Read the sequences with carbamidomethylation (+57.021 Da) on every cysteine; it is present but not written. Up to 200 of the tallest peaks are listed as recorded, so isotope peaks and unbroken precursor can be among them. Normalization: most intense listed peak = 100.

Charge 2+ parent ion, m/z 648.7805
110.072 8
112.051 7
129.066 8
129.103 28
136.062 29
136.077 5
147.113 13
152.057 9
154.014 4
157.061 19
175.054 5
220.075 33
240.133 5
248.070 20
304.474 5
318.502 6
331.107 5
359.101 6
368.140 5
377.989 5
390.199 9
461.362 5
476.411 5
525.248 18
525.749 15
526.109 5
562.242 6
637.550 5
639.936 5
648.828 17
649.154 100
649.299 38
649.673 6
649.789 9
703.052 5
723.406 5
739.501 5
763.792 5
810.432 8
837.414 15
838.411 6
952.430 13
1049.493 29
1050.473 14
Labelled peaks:
147.113: y(1)
390.199: y(3)
837.414: y(7)
952.430: y(8)
1049.493: y(9)
525.248: y(9)(2+)
248.070: b(2)
129.103: y(1)-H2O
220.075: a(2)
136.077: imm. Y
525.749: y(9)(2+) isotope
838.411: y(7) isotope
Best hit: CSPDGYNINEK, 0.99
Modified residues: only the fixed ones; Molecular formula: C53H81N15O21S; Monoisotopic mass: 1295.5452 Da; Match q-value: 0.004; Neutral mass: 1295.546 Da; Peptide ends: one end was not made by the enzyme; Order not shown by the fragments: C1-S2, G5-I8, N9-E10

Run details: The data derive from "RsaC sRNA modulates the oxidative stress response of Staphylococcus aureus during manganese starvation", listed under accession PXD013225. The material is from Staphylococcus aureus. Experimental condition: material: cytoplasmic proteins; method: label-free nanoLC-MS/MS. Cleavage enzyme: trypsin.